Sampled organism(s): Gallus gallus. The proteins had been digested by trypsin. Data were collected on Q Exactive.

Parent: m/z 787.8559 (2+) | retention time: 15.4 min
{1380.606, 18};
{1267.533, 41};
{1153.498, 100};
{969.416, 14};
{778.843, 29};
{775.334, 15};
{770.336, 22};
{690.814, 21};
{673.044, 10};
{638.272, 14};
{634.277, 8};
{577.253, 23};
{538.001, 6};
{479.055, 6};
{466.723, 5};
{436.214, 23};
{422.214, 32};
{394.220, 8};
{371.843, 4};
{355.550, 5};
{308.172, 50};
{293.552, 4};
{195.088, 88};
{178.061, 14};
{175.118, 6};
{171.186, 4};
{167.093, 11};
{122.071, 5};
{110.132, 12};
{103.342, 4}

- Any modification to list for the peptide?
  Nope.

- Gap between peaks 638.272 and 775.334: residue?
  With a residue mass of 137.059, histidine (H) matches the gap of 137.062.

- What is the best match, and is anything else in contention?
  GHLNPSGHHSDSSSR
P(correct): 99%

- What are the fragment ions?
  167.09 (a2), 175.12 (y1), 195.09 (b2), 308.17 (b3), 394.22 (a4), 422.21 (b4), 436.21 (y4), 577.25 (y11++), 634.28 (y12++), 638.27 (y6), 690.81 (y13++), 775.33 (y7), 778.84 (p-H2O++), 969.42 (y9), 1153.50 (y11), 1267.53 (y12), 1380.61 (y13)

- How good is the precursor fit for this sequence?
  -0.6 ppm, based on a calculated m/z of 787.8564.

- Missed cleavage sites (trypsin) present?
  Zero missed sites.

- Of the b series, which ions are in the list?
  b2, b3 and b4.

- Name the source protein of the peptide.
  Endonuclease domain containing 1 (K123, A0A8V0XPK6), residues 155 to 169.